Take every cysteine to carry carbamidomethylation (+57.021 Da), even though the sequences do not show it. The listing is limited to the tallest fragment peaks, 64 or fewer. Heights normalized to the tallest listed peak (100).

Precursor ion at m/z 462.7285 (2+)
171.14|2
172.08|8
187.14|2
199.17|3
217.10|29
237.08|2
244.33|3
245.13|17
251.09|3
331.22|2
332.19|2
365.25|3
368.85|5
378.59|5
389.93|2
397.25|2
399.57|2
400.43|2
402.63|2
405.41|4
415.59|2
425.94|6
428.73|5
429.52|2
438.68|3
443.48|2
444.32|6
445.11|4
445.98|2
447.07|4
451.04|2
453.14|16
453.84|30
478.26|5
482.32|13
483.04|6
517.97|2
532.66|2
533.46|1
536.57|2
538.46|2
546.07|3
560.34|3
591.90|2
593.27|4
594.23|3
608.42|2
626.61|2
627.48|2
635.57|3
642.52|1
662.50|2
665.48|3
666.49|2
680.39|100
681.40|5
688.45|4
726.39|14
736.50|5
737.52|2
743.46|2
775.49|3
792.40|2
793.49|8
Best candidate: MISDLKSM
Match probability: 0.99
Competing matches: none found
Chemical formula: C38H69N9O13S2 | Calculated mass: 923.4456 Da | Precursor mass error: -3.4 ppm | Share of listed intensity explained: 54% | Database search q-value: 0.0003 | From protein: Protein YukE (yukE, C0SP85) | Species: Bacillus subtilis | Observed mass: 923.442 Da
What each peak is: y3 (365.25); y4 (478.26); y5 (593.27); y6 (680.39); y7 (793.49); b2 (245.13); b4 (447.07); b5 (560.34); b6 (688.45); a2 (217.10); prec-H2O²⁺ (453.84); y6 13C (681.40)

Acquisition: Sample origin: Bacillus subtilis subsp. subtilis str. 168. Sample details: strain: 168 trp+; material: cells (intracellular proteins); extract: Arg-C digest; method: LTQ Orbitrap Elite, CID. Fragmentation type: CID. MS2 resolution: low (0.5 m/z tolerance).